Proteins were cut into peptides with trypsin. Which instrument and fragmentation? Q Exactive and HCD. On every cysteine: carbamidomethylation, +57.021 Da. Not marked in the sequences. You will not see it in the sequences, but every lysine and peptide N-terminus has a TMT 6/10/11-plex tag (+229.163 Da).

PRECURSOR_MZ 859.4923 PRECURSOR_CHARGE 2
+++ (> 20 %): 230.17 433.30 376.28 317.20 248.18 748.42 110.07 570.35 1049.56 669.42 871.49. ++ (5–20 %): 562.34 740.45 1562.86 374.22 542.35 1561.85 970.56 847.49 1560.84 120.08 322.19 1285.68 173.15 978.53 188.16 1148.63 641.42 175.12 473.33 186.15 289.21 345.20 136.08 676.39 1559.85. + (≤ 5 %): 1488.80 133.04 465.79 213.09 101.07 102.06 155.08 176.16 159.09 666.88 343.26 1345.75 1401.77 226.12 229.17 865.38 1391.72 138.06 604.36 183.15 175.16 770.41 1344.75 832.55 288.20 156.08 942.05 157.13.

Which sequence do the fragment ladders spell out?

Charge 2+ and m/z 859.4923 put the neutral mass of the precursor at 1716.970 Da.

y-ion series, C-terminus onward, starting at 19.018 (water plus a proton):
y1 376.28: +357.26 = K(+229.16)
y2 433.30: +57.02 = G
y3 562.34: +129.04 = E
y4 748.42: +186.08 = W
y5 847.49: +99.07 = V
y6 978.53: +131.04 = M
y7 1049.56: +71.03 = A
y8 1148.63: +99.07 = V
y10 1344.75: +196.12 = maybe P + V; order not shown
y11 1401.77: +57.02 = G
Delta mass, final y ion to intact peptide (MH+): 316.21 = S with the terminal +229.16

b fragments, read from the N-terminus, starting with one proton (1.007):
b1 317.20: +316.19 = S with the terminal +229.16
b2 374.22: +57.02 = G
b4 570.35: +196.13 = maybe P + V; order not shown
b5 669.42: +99.07 = V
b6 740.45: +71.03 = A
b7 871.49: +131.04 = M
b8 970.56: +99.07 = V
b10 1285.68: +315.12 = maybe E + W; order not shown
Step from the last b ion to MH+ less water: 414.29 = maybe G + K(+229.16); order not shown

Putting the steps together: SG[gap 196.13]VAMVWEGK. This is not a full sequence.

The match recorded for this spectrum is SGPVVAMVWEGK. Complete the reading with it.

196.13 = PV (calculated 196.121)
The peptide's calculated mass is 1716.964 Da.

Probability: 99%
Peaks accounted for: 102.06 = Imm-E | 155.08 = int(GP) | 159.09 = Imm-W | 230.17 = cleaved tag | 289.21 = a1 | 317.20 = b1 | 374.22 = b2 | 376.28 = y1 | 433.30 = y2 | 542.35 = a4 | 562.34 = y3 | 570.35 = b4 | 641.42 = a5 | 669.42 = b5 | 740.45 = b6 | 748.42 = y4 | 847.49 = y5 | 871.49 = b7 | 970.56 = b8 | 978.53 = y6 | 1049.56 = y7 | 1148.63 = y8 | 1285.68 = b10 | 1344.75 = y10 | 1345.75 = y10 iso1 | 1401.77 = y11